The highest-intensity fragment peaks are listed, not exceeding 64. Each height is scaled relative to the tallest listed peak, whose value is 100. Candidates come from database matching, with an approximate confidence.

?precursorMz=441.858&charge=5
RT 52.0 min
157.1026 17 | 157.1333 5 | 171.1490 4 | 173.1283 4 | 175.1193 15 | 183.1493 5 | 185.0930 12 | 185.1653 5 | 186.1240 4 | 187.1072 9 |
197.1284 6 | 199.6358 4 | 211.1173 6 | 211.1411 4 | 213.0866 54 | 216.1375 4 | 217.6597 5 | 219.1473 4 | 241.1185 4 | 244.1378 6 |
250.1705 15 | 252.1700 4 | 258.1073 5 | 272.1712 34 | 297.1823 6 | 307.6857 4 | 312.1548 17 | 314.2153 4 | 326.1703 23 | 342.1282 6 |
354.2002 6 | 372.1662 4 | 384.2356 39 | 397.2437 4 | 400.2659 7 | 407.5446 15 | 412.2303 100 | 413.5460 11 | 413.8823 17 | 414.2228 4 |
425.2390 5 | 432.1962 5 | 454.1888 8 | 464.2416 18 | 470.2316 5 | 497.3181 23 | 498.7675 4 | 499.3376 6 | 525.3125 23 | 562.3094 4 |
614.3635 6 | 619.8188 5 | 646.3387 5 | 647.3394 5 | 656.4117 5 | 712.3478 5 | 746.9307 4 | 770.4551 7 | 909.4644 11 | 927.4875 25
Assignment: K[+57.0215]KPLETVKPEDLGVDVKPR
Probability: 65%
Not ruled out: KK[+57.0215]PLETVKPEDLGVDVKPR 15%; anything else 20%
Ions assigned for the leading candidate: 175.1193 -> y(1), 250.1705 -> y(4)++, 272.1712 -> y(2), 307.6857 -> y(5)++, 314.2153 -> b(2), 400.2659 -> y(3), 499.3376 -> y(4), 614.3635 -> y(5), 746.9307 -> b(13)++, 770.4551 -> y(7)

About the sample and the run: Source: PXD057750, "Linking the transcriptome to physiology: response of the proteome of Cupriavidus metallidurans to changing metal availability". Species: Cupriavidus metallidurans CH34. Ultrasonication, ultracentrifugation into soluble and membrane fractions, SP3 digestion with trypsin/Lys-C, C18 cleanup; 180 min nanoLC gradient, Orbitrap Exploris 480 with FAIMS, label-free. Sample conditions: medium: Tris-buffered mineral salt medium with sodium gluconate. Enzymatic digestion was performed using trypsin. Peptides were fragmented with HCD and the spectra were recorded on Orbitrap Exploris 480.